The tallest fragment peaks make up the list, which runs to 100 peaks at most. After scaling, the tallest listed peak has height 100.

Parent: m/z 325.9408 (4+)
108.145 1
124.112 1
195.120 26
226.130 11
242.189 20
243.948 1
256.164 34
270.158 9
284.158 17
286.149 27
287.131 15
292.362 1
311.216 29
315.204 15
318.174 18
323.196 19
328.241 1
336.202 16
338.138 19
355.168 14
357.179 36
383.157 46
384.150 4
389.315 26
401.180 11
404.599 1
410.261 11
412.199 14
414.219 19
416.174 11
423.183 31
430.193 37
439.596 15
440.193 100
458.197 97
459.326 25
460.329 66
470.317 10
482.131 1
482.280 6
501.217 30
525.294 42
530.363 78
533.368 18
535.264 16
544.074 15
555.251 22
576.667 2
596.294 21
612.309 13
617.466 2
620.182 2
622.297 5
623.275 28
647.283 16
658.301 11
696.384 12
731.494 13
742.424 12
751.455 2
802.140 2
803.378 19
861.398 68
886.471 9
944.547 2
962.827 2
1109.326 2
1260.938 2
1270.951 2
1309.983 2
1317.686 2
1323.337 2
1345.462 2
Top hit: ERN[Deamidated]GLSLAALKK (confidence 90%)
Matched intensity: 21% | Species: Homo sapiens
Ions assigned: 459.326 [y4] | 530.363 [y5] | 286.149 [b2] | 401.180 [b3] | 458.197 [b4] | 384.150 [b3-NH3] | 256.164 [internal LAA]

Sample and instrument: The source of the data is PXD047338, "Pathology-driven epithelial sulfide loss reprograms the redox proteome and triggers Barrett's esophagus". Sample species: Homo sapiens. Experimental condition: material: esophageal biopsy. Cleavage enzyme: trypsin. Mass spectrometer: timsTOF Pro 2.